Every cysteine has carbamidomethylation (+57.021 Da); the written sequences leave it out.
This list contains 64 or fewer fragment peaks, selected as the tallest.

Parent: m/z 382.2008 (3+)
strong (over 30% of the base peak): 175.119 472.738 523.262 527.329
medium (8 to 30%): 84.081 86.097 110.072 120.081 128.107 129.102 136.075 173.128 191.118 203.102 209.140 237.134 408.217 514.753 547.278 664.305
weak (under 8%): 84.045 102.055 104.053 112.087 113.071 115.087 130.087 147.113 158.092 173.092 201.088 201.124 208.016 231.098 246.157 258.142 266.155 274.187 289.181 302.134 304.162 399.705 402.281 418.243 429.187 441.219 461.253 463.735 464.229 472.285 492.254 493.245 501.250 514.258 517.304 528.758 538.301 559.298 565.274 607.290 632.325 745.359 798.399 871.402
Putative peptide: VTEAFRHER
Confidence: 99%
Modified residues: none | Precursor error: +1.8 ppm | Matched intensity: 55% | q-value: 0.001 | Precursor neutral mass: 1143.581 Da | Order taken from the database: A4-R6
Fragment ions: imm E-H2O at 84.045 | imm E at 102.055 | imm H at 110.072 | imm R-NH3 at 112.087 | imm F at 120.081 | y1-NH3 at 158.092 | internal EA-CO at 173.092 | a2 at 173.128 | y1 at 175.119 | internal EA at 201.088 | b2 at 201.124 | internal TE-CO at 203.102 | internal TE at 231.098 | internal TEA at 302.134 | y2 at 304.162 | y6-NH3 2+ at 399.705 | y6 2+ at 408.217 | y3 at 441.219 | y7-H2O 2+ at 463.735 | y7-NH3 2+ at 464.229 | y7 2+ at 472.738 | y8-H2O 2+ at 514.258 | y8-NH3 2+ at 514.753 | y8 2+ at 523.262 | y6-NH3 at 798.399

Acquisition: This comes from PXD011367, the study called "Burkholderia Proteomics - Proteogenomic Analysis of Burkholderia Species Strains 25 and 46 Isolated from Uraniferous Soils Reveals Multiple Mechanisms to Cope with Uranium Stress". This sample is of Burkholderia sp. H5.7(2011) origin. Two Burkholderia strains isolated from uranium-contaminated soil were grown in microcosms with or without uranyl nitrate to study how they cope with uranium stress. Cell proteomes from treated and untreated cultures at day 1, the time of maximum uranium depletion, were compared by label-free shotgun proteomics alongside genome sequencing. Experimental condition: strain: SRS-46; genome: SAMN08567954; material: cells; treatment: uranyl nitrate; dose: 1000 µM uranium; time: 1 day; medium: 4 M medium with 0.04% yeast extract. Digestion of the proteins employed trypsin. MS used: Q Exactive.